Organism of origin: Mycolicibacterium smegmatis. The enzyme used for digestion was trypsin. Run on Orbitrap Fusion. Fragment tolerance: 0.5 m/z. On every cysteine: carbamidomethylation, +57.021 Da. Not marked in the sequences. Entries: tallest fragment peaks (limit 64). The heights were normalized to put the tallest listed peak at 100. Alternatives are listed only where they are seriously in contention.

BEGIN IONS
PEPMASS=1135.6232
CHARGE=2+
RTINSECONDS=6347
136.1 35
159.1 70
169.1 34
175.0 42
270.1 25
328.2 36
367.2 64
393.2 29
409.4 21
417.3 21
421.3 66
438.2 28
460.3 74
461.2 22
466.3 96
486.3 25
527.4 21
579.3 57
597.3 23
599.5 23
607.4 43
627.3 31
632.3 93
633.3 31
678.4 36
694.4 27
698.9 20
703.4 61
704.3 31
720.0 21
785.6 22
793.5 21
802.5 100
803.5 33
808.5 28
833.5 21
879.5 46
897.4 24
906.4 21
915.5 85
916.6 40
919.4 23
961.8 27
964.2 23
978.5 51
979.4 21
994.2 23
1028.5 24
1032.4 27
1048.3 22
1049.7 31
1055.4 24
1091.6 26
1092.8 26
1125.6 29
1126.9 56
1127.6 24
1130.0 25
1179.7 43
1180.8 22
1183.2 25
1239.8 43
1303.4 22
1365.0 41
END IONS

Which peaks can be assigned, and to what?
imm Y at 136.1; b4 at 367.2; a5 at 438.2; y4 at 460.3; y4+i at 461.2; b5 at 466.3; b6 at 579.3; b7 at 694.4; y7 at 793.5; b8 at 808.5; b9 at 879.5; b10 at 978.5; b10+i at 979.4; y20^2 at 1049.7; b11 at 1091.6; precursor-H2O^2 at 1126.9; precursor-NH3^2 at 1127.6; y11 at 1179.7; y11+i at 1180.8

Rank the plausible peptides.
{"TAGHVIDNAVLGSIEYAVTVLK": "99%"}

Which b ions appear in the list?
b4, b5, b6, b7, b8, b9, b10 and b11.